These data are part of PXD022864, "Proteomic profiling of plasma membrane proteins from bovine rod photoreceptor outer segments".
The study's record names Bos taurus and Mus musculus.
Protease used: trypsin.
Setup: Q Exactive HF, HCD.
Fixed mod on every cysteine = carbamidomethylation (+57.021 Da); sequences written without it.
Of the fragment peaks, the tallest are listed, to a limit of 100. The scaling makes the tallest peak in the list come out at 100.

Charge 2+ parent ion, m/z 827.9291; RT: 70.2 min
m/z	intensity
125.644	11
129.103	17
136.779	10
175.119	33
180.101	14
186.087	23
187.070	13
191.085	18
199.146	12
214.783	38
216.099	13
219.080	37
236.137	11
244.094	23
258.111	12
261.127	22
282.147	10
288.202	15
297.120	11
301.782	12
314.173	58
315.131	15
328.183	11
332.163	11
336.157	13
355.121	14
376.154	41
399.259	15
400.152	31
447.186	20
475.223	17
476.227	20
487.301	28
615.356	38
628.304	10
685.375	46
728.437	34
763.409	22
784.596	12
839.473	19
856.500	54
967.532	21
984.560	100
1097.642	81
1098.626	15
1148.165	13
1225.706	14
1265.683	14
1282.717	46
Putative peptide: GDAEGQLQQLQQALR [high]
Mods: none | Molecular formula: C68H115N23O25 | Calculated mass: 1653.8434 Da | Explained intensity: 52% | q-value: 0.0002 | Protein match: Rootletin (Crocc, Q8CJ40) | Position in protein: 1799-1813
Identified fragments: 984.560 y8, 1097.642 y9, 856.500 y7, 1282.717 y11, 615.356 y5, 728.437 y6, 175.119 y1, 487.301 y4, 244.094 b3, 186.087 internal-GQ, 967.532 y8-NH3, 839.473 y7-NH3, 315.131 internal-EGQ, 288.202 y2, 1225.706 y10, 355.121 b4-H2O, 1265.683 y11-NH3, 187.070 internal-DA, 216.099 a3, 258.111 internal-AEG, 297.120 internal-EGQ-H2O